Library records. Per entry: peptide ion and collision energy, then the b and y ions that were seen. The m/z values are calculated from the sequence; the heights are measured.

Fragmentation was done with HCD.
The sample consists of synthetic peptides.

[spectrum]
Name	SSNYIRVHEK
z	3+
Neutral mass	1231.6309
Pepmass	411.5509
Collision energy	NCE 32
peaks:
147.1128 100% <y1>,
175.0713 53% <b2>,
207.1108 20% <y3 2+>,
276.1554 47% <y2>,
334.6956 10% <y5 2+>,
391.2376 26% <y6 2+>,
413.2143 37% <y3>,
472.7693 73% <y7 2+>,
512.2827 22% <y4>,
529.7907 95% <y8 2+>,
573.3067 74% <y9 2+>,
668.3839 34% <y5>,
781.4679 43% <y6>,
944.5312 23% <y7>

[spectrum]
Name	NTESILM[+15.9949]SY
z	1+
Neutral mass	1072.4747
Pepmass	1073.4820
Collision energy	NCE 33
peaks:
216.0979 100% <b2>,
269.1132 7% <y2>,
345.1405 35% <b3>,
416.1486 52% <y3>,
432.1725 86% <b4>,
529.2327 27% <y4>,
545.2566 24% <b5>,
642.3167 6% <y5>,
658.3406 20% <b6>,
805.3760 4% <b7>

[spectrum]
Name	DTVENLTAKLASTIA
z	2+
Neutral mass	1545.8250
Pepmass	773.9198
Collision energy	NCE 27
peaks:
203.1390 55% <y2>,
217.0819 15% <b2>,
304.1867 10% <y3>,
316.1503 16% <b3>,
391.2187 14% <y4>,
445.1929 24% <b4>,
462.2558 3% <y5>,
486.7535 21% <b9 2+>,
543.2955 46% <b10 2+>,
559.2358 17% <b5>,
575.3399 2% <y6>,
578.8140 100% <b11 2+>,
622.3301 10% <b12 2+>,
665.8824 1% <y13 2+>,
672.3199 45% <b6>,
672.8539 9% <b13 2+>,
703.4349 18% <y7>,
729.3959 6% <b14 2+>,
774.4720 31% <y8>,
844.4047 15% <b8>,
875.5197 49% <y9>,
972.4996 11% <b9>,
988.6037 13% <y10>,
1085.5837 25% <b10>,
1102.6466 19% <y11>,
1156.6208 44% <b11>,
1231.6892 13% <y12>,
1243.6528 11% <b12>,
1330.7577 2% <y13>,
1344.7006 17% <b13>

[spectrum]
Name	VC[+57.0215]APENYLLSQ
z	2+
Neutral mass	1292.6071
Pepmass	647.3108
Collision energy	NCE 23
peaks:
147.0764 35% <y1>,
234.1084 100% <y2>,
260.1064 9% <b2>,
331.1435 12% <b3>,
347.1925 18% <y3>,
460.2766 16% <y4>,
557.2388 2% <b5>,
623.3399 6% <y5>,
671.2817 8% <b6>,
737.3828 2% <y6>,
834.3451 23% <b7>,
947.4291 28% <b8>,
963.4782 13% <y8>,
1034.5153 6% <y9>,
1060.5132 36% <b9>,
1147.5452 8% <b10>

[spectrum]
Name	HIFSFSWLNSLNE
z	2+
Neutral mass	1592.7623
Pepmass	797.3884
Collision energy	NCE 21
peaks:
148.0604 6% <y1>,
251.1503 9% <b2>,
262.1034 100% <y2>,
375.1874 17% <y3>,
398.2187 8% <b3>,
453.2189 2% <b7 2+>,
462.2195 17% <y4>,
485.2507 6% <b4>,
509.7609 15% <b8 2+>,
566.7823 8% <b9 2+>,
576.2624 25% <y5>,
610.2984 44% <b10 2+>,
632.3191 14% <b5>,
666.8404 10% <b11 2+>,
689.3464 19% <y6>,
719.3511 16% <b6>,
723.8619 11% <b12 2+>,
875.4258 7% <y7>,
905.4304 35% <b7>,
962.4578 6% <y8>,
1018.5145 55% <b8>,
1109.5262 2% <y9>,
1132.5575 33% <b9>,
1196.5582 2% <y10>,
1219.5895 26% <b10>,
1332.6736 50% <b11>,
1343.6266 1% <y11>,
1446.7164 2% <b12>

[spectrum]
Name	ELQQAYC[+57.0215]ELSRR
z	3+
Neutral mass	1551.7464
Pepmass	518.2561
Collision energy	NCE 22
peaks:
166.1137 1% <y2 2+>,
175.1190 1% <y1>,
209.6297 1% <y3 2+>,
243.1339 5% <b2>,
266.1717 1% <y4 2+>,
330.6930 2% <y5 2+>,
371.1925 2% <b3>,
410.7083 12% <y6 2+>,
492.2400 45% <y7 2+>,
527.7585 73% <y8 2+>,
570.2882 1% <b5>,
591.7878 100% <y9 2+>,
655.8171 56% <y10 2+>,
712.3592 2% <y11 2+>

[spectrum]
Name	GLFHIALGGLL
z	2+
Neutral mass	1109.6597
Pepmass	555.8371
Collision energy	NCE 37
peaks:
132.1019 100% <y1>,
171.1128 10% <b2>,
245.1860 22% <y2>,
302.2074 1% <y3>,
318.1812 1% <b3>,
320.1843 1% <b6 2+>,
359.2289 1% <y4>,
376.7263 1% <b7 2+>,
397.2502 1% <y8 2+>,
405.2371 1% <b8 2+>,
433.7478 1% <b9 2+>,
455.2401 73% <b4>,
472.3130 1% <y5>,
568.3242 69% <b5>,
639.3613 69% <b6>,
752.4454 25% <b7>,
793.4930 1% <y8>,
809.4669 15% <b8>,
866.4883 81% <b9>,
979.5724 9% <b10>

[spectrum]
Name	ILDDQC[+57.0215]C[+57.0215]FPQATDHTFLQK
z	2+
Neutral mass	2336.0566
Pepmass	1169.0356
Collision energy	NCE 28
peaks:
147.1128 1% <y1>,
275.1714 10% <y2>,
342.2024 3% <b3>,
388.2554 14% <y3>,
535.3239 12% <y4>,
585.2878 9% <b5>,
636.3715 12% <y5>,
745.3185 8% <b6>,
773.4304 21% <y6>,
876.8953 8% <y14 2+>,
888.4574 12% <y7>,
905.3492 10% <b7>,
940.9246 25% <y15 2+>,
989.5051 19% <y8>,
998.4380 31% <y16 2+>,
1031.9535 2% <b17 2+>,
1052.4176 25% <b8>,
1055.9515 31% <y17 2+>,
1060.5422 18% <y9>,
1095.9828 15% <b18 2+>,
1112.4935 10% <y18 2+>,
1285.6536 100% <y11>,
1348.5660 3% <b11>,
1432.7219 15% <y12>,
1592.7526 9% <y13>

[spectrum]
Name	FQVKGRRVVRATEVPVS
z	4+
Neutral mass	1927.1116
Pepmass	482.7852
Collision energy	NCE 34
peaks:
106.0499 17% <y1>,
276.1343 1% <b2>,
302.1711 1% <y3>,
436.7643 1% <b7 2+>,
466.9529 1% <b12 3+>,
486.2985 1% <b8 2+>,
509.9671 100% <b13 3+>,
542.9899 81% <b14 3+>,
575.3408 42% <b15 3+>,
594.3550 1% <y16 3+>,
608.3636 12% <b16 3+>,
699.9257 1% <b12 2+>,
716.4202 1% <b6>,
764.4470 5% <b13 2+>,
813.9812 6% <b14 2+>

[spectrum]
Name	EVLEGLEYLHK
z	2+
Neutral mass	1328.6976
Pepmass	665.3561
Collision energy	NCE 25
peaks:
147.1128 15% <y1>,
229.1183 67% <b2>,
284.1717 20% <y2>,
342.2024 20% <b3>,
397.2558 9% <y3>,
430.2372 5% <y7 2+>,
471.2449 12% <b4>,
494.7585 14% <y8 2+>,
528.2664 5% <b5>,
551.3006 88% <y9 2+>,
560.3191 18% <y4>,
592.3033 1% <b10 2+>,
600.8348 7% <y10 2+>,
641.3505 5% <b6>,
689.3617 29% <y5>,
770.3931 3% <b7>,
802.4457 15% <y6>,
859.4672 100% <y7>,
933.4564 4% <b8>,
988.5098 65% <y8>,
1046.5404 3% <b9>,
1101.5939 68% <y9>,
1183.5994 7% <b10>

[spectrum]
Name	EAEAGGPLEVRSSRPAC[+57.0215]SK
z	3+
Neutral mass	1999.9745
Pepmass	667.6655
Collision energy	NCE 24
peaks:
147.1128 1% <y1>,
201.0870 29% <b2>,
234.1448 1% <y2>,
330.1296 17% <b3>,
394.1755 1% <y3>,
401.1667 4% <b4>,
458.1881 2% <b5>,
515.2096 1% <b6>,
524.7695 1% <y9 2+>,
562.2654 1% <y5>,
574.3036 6% <y10 2+>,
638.8250 3% <y11 2+>,
642.3149 1% <b13 2+>,
695.3670 1% <y12 2+>,
720.3655 1% <b14 2+>,
743.8934 19% <y13 2+>,
772.4041 29% <y14 2+>,
800.9149 100% <y15 2+>,
836.4334 75% <y16 2+>,
854.3890 1% <b9>,
884.4258 1% <b17 2+>,
900.9547 56% <y17 2+>,
927.9418 2% <b18 2+>,
936.4733 5% <y18 2+>

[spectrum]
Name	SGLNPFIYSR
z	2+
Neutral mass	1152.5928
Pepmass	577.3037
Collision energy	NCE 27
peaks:
145.0608 2% <b2>,
175.1190 1% <y1>,
258.1448 17% <b3>,
262.1510 3% <y2>,
343.1870 1% <y5 2+>,
372.1878 15% <b4>,
391.7134 23% <y6 2+>,
425.2143 14% <y3>,
448.7349 11% <y7 2+>,
469.2405 1% <b5>,
505.2769 1% <y8 2+>,
538.2984 8% <y4>,
616.3090 1% <b6>,
685.3668 10% <y5>,
729.3930 1% <b7>,
782.4196 100% <y6>,
892.4564 1% <b8>,
896.4625 25% <y7>,
1009.5466 1% <y8>